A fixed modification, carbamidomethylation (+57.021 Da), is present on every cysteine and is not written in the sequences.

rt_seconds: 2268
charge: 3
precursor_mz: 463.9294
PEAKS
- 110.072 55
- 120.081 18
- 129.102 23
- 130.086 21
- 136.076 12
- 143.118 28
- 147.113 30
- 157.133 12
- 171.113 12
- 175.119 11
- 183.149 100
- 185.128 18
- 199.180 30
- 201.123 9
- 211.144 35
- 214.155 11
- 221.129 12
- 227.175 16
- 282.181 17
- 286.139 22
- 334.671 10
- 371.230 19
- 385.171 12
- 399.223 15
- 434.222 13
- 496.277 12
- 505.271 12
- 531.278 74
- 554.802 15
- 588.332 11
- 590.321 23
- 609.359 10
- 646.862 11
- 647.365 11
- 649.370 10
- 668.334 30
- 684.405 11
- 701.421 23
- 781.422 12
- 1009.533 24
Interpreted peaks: immonium H (110.07), y1-H2O (129.10), y1-NH3 (130.09), int. AV-CO (143.12), y1 (147.11), int. LA-CO (157.13), int. AV (171.11), a2 (183.15), int. LA (185.13), int. LL-CO (199.18), b2 (211.14), int. LL (227.18), b3 (282.18), int. AVD (286.14), y6^2 (334.67), int. PSAE (385.17), int. LAVD (399.22), y4 (434.22), b5 (496.28), y9^2 (505.27), y5 (531.28), y10^2 (554.80), y11^2 (590.32), b6 (609.36), y12^2 (646.86), y12^2 M+1 (647.37), y6 (668.33), y7 (781.42), y9 (1009.53)
Best match: PLAVDLLHPSAEK - very strong, 99%
Chemical formula: C63H104N16O19
Theoretical neutral mass: 1388.7664 Da
Share of listed intensity explained: 83%
Bonds covered: 10 of 12
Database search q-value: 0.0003
Observed mass: 1388.766 Da
Order not fixed by the main ion series: S10-E12

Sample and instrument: Material from Psylliodes chrysocephalus was analysed. Conditions of this sample: material: whole body, adult females (pool of 4). Protease: trypsin. How were the spectra acquired? On Q Exactive, using HCD.